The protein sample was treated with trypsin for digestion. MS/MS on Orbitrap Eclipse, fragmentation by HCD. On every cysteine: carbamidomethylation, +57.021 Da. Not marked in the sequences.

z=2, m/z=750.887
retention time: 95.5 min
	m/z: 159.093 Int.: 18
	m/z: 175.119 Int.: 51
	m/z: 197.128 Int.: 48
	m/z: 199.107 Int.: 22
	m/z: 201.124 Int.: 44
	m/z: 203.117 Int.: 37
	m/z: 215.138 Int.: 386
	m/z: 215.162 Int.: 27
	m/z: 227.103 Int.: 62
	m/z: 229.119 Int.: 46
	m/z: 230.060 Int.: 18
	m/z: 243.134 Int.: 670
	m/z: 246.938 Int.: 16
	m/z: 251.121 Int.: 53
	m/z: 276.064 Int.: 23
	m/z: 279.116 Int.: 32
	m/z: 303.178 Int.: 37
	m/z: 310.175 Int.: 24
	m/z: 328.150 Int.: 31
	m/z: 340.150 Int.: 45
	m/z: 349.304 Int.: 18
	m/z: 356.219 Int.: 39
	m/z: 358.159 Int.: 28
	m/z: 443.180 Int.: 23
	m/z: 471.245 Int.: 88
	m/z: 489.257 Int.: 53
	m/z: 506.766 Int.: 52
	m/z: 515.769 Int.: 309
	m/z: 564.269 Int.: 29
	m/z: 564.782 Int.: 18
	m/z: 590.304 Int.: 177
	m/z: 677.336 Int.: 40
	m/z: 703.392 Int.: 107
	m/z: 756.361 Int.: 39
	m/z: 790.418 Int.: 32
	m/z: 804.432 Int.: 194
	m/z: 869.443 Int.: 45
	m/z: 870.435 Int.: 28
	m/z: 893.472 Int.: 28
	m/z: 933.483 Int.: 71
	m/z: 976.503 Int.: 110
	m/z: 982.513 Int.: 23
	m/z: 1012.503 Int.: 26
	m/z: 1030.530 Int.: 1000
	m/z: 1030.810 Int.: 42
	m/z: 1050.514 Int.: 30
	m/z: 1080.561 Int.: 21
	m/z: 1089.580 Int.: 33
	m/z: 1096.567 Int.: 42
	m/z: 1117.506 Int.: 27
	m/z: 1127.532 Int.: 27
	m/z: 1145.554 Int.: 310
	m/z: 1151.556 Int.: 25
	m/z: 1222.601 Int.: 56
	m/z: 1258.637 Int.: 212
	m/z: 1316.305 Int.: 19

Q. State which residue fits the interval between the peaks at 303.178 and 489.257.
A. Gap: 186.079 | Match: tryptophan (W) | Residue mass: 186.079

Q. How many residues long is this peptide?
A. 12 residues long.

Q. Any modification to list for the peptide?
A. None to report.

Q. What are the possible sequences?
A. LEIDPETITWQR
Estimated confidence: 99%

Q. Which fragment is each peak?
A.
* 175.119 = y1+
* 303.178 = y2+
* 489.257 = y3+
* 590.304 = y4+
* 703.392 = y5+
* 804.432 = y6+
* 933.483 = y7+
* 1030.530 = y8+
* 515.769 = y8++
* 1145.554 = y9+
* 1258.637 = y10+
* 243.134 = b2+
* 356.219 = b3+
* 471.245 = b4+
* 506.766 = y8-H2O++
* 564.269 = y9-H2O++
* 893.472 = b8-H2O+
* 215.138 = a2+
* 199.107 = internal PE-CO
* 201.124 = internal ID-CO
* 227.103 = internal PE
* 229.119 = internal ID
* 328.150 = internal PET
* 340.150 = internal EID-H2O
* 358.159 = internal EID
* 443.180 = internal DPET
* 159.093 = imm(W)
Probable co-eluting peptide: VNQAIWLLCTGAR/2 at m/z 751.40, with y6+ 677.336, y7+ 790.418, y8+ 976.503, y9+ 1089.580